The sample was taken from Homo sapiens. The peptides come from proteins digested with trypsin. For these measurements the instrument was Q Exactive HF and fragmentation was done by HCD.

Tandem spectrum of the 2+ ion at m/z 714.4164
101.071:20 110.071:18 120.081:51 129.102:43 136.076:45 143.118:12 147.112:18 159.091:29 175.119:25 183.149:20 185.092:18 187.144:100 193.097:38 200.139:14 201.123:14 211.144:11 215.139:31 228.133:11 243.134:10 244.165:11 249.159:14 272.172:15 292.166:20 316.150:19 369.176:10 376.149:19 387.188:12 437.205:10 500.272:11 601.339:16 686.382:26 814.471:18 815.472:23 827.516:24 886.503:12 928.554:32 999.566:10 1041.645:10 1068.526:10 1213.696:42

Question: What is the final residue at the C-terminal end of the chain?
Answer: Arginine [R].

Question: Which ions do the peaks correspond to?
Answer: y1 175.12, y5 601.34, y7 827.52, y8 928.55, y9 1041.65, y11 1213.70, b2 215.14, b4 387.19, b5 500.27, b4-H2O 369.18, a2 187.14, a3 244.17, Q immonium 101.07

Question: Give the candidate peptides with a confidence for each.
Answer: TIGDLTILNAQLR (99%)

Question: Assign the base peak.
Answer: m/z 187.144, ion a2, the first 2 residues (TI), charge 1+, minus CO.

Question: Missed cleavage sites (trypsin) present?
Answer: Zero missed sites.